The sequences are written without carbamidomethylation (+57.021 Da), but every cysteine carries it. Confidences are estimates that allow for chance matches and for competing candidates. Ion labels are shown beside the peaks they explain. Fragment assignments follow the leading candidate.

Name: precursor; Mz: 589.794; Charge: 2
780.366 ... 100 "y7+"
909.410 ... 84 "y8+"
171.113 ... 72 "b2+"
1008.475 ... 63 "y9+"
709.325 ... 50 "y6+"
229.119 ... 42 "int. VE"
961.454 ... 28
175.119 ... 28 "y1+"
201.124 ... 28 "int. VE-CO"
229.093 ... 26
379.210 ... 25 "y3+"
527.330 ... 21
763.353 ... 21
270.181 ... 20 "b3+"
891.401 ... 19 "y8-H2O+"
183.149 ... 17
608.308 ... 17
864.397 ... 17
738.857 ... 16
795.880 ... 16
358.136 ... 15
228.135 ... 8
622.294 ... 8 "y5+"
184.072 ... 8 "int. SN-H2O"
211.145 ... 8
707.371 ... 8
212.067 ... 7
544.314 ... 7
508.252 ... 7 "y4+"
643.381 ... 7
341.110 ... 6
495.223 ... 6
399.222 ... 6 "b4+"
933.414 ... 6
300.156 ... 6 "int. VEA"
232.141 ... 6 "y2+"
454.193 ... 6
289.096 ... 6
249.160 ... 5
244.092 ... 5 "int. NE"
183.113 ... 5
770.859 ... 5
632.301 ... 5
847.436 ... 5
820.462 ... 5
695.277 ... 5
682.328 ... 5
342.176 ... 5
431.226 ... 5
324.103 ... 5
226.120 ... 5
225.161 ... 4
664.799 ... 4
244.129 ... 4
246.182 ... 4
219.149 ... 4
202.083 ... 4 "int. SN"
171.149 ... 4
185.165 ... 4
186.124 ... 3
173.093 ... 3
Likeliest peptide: AVVEASNEFGR (0.99)
Chemical formula: C50H79N15O18 | Backbone bonds with an ion: 9 of 10 | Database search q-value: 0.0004 | Protein match: NAD(P) transhydrogenase, mitochondrial (THAPSDRAFT_8524, B8C9R3) | Protein positions: 201-211 | Order taken from the database: A1-V2

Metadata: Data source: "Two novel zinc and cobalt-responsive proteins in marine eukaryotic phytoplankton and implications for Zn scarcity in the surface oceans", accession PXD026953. The sample: organism: Thalassiosira pseudonana; strain: CCMP1335; material: whole cells; treatment: cobalt added (no zinc); time: log phase; medium: EDTA-buffered trace metal seawater medium. Protease: trypsin. Analysis was carried out on Q Exactive.